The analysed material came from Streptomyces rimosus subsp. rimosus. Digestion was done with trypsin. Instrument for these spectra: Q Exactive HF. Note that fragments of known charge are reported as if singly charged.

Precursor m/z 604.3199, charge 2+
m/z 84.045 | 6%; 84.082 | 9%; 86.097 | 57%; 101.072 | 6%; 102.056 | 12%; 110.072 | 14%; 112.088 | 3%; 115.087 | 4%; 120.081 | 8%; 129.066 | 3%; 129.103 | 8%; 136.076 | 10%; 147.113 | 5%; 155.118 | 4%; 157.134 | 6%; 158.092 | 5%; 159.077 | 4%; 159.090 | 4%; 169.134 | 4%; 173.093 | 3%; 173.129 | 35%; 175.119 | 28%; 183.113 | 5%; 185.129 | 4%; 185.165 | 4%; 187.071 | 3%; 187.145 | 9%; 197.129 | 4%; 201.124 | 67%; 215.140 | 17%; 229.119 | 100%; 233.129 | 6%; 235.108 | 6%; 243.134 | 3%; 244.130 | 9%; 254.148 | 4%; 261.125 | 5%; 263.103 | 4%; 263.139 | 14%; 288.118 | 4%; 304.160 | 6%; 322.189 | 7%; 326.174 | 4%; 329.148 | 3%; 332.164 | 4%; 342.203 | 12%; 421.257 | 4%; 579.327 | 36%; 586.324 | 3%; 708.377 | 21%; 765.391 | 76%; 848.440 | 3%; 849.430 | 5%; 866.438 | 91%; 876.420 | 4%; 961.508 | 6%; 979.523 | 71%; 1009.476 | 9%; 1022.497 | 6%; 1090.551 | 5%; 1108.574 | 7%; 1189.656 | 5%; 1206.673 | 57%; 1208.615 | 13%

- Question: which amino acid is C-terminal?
  R, arginine.

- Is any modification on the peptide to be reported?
  No, nothing to report.

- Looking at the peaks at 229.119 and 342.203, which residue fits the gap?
  The separation is 113.084, consistent with leucine or isoleucine (L/I) at residue mass 113.084.

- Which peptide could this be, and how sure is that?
  VELTGEGTVFR (0.99)

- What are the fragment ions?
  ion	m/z
y1	175.119
y2	322.189
y3	421.257
y5	579.327
y7	765.391
y8	866.438
y9	979.523
y10	1108.574
b2	229.119
b3	342.203
y1-NH3	158.092
y9-H2O	961.508
y10-H2O	1090.551
a2	201.124
int(TG)	159.077
int(GE)	187.071
int(LT-CO)	187.145
int(LT-H2O)	197.129
int(LT)	215.140
int(EL)	243.134
int(TGE)	288.118
immonium E-H2O	84.045
immonium L/I	86.097
immonium E	102.056
immonium R-NH3	112.088
immonium F	120.081

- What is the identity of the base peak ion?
  m/z 229.119 is due to b2, that is, the first 2 residues (VE), charge 1+.

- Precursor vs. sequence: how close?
  The calculated m/z equals 604.3195; accordingly, the error equals +0.7 ppm.